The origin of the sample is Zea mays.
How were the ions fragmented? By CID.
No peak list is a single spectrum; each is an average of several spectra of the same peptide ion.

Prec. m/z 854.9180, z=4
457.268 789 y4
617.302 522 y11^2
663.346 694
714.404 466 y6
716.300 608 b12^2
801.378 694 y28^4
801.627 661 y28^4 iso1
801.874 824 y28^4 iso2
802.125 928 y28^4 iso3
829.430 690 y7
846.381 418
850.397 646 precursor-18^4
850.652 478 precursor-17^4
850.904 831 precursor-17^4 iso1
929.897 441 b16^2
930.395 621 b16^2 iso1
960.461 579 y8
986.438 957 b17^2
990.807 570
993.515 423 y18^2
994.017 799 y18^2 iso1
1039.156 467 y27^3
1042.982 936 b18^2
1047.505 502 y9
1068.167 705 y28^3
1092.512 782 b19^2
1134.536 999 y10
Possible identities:
* TLSFSEHETFDHPVAC[Carbamidomethyl]LLVVSSMDKEPVNK (90%)
Modifications: carbamidomethylation on C16
Monoisotopic mass: 3415.6428 Da
Explained intensity: 91%
Bond coverage: 13 of 29